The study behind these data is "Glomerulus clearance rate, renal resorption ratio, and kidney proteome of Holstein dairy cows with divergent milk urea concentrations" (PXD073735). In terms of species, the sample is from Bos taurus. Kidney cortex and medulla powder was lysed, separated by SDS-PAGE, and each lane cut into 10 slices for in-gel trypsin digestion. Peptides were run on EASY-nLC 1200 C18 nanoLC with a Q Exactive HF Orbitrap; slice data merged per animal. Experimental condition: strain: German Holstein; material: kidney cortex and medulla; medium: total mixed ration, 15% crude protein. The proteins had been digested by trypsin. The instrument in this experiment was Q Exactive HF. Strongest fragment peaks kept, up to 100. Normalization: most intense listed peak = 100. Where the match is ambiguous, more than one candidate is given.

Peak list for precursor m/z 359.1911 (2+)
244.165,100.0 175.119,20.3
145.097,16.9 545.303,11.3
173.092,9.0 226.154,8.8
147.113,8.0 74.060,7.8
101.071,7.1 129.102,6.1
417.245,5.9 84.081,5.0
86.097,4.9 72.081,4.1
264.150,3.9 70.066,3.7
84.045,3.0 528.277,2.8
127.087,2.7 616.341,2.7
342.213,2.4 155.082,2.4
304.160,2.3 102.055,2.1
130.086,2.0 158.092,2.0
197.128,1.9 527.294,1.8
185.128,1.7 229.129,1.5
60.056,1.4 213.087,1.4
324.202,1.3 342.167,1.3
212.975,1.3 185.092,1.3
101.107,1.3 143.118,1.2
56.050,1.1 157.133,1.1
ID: TAETAPK
Certainty: confident
Modifications: none | Precursor mass error: -3.9 ppm | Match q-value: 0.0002 | Organism: Bos taurus
Ion assignments: immonium P at 70.066 | a1 at 74.060 | immonium E-H2O at 84.045 | immonium K-NH3 at 84.081 | immonium K at 101.107 | immonium E at 102.055 | y1-H2O at 129.102 | y1-NH3 at 130.086 | a2 at 145.097 | y1 at 147.113 | b2-H2O at 155.082 | b2 at 173.092 | y2-H2O at 226.154 | y2 at 244.165